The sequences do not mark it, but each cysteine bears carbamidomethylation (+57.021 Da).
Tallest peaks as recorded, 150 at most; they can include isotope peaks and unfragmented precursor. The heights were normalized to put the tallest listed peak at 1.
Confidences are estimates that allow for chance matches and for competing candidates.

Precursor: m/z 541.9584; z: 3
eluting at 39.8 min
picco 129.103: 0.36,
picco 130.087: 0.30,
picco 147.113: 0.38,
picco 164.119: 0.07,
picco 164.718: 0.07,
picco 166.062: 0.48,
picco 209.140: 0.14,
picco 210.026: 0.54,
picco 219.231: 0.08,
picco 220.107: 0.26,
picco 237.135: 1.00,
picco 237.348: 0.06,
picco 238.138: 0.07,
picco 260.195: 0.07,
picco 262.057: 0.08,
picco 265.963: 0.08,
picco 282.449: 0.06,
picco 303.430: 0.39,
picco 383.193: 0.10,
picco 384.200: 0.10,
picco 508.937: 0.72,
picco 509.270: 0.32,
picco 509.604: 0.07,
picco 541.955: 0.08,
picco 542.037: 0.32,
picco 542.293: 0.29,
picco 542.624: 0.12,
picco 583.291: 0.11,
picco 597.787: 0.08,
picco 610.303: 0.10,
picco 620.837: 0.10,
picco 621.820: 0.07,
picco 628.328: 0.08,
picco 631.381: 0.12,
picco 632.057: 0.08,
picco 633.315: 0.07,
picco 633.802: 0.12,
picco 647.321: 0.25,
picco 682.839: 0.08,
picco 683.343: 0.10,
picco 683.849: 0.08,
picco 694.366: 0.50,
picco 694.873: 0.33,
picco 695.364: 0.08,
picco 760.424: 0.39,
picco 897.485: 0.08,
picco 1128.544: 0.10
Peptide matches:
#1 VHFKNTHETAQAIK: 99%
Mods: none
Chemical formula: C72H114N22O21
Calculated mass: 1622.8529 Da
Precursor mass error: +0.3 ppm
Cleavages seen: 10 of 13
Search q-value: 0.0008
From protein: Large ribosomal subunit protein uL22 (Dvir\GJ16610, B4M6M3)
Order not fixed by the main ion series: K4-T6, T9-A10
Fragment annotation:
- 129.103: y1-H2O
- 130.087: y1-NH3
- 147.113: y1
- 209.140: a2
- 237.135: b2
- 238.138: b2 isotope
- 260.195: y2
- 508.937: y13^3+
- 509.270: y13^3+ isotope
- 509.604: y13^3+ 2nd isotope
- 583.291: b10^2+
- 620.837: y11^2+
- 631.381: y6
- 647.321: b11^2+
- 682.839: b12^2+
- 683.343: b12^2+ isotope
- 683.849: b12^2+ 2nd isotope
- 694.366: y12^2+
- 694.873: y12^2+ isotope
- 760.424: y7
- 897.485: y8

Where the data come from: The biological material was derived from Drosophila virilis. The digestion used trypsin. Which instrument and fragmentation? Q Exactive HF and HCD.